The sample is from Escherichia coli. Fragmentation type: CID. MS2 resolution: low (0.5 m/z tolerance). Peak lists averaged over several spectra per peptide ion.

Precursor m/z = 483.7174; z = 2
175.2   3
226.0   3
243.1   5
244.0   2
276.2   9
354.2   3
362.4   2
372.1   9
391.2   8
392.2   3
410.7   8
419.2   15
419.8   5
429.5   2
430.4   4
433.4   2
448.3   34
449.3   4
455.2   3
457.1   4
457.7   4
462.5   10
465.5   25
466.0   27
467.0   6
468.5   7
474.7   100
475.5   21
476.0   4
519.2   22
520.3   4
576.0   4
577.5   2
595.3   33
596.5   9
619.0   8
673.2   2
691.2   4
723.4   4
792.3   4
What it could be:
1) (ac)-SNQFGDTR | 0.99
PTMs: acetylation on the N-terminus | Chemical formula: C39H59N13O16 | Calculated monoisotopic mass: 965.4203 Da | Bond coverage: 7 of 7 | Organism: Escherichia coli
Labelled peaks: 175.2 is y(1) | 276.2 is y(2) | 391.2 is y(3) | 448.3 is y(4) | 595.3 is y(5) | 723.4 is y(6) | 419.2 is y(7)++ | 372.1 is b(3) | 519.2 is b(4) | 691.2 is b(6) | 792.3 is b(7) | 226.0 is b(2)-H2O | 354.2 is b(3)-H2O | 673.2 is b(6)-H2O | 474.7 is parent-H2O++ | 392.2 is y(3) isotope | 449.3 is y(4) isotope | 520.3 is b(4) isotope